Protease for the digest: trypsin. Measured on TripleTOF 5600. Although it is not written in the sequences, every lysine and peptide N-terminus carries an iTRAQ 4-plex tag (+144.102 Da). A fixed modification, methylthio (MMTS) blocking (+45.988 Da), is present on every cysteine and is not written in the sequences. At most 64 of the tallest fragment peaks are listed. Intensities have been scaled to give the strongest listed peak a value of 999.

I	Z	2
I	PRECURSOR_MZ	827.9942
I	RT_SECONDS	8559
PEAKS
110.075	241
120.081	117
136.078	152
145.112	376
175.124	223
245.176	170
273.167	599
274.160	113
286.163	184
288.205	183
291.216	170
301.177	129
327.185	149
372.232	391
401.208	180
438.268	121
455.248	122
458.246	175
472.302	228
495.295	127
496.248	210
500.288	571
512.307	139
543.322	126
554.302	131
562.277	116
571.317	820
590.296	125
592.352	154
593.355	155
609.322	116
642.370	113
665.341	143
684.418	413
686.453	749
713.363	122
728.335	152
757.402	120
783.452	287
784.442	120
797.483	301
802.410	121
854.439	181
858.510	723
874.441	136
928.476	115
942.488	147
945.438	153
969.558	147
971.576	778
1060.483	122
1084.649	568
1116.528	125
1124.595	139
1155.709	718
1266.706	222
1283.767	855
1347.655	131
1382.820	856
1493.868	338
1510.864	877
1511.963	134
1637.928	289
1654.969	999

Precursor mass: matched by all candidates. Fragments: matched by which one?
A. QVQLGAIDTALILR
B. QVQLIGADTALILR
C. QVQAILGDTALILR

Answer: C
Count the b and y ions that match: 9 for A, 9 for B and 12 for C.

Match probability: 99%
Ions assigned:
a1	245.176
b1	273.167
y2	288.205
b2	372.232
a3	472.302
b3	500.288
b4-17	554.302
b5	684.418
y6	686.453
y7-17	784.442
y8	858.510
b8	969.558
y9	971.576
b10-17	1124.595
y11	1155.709
y12	1283.767
y13	1382.820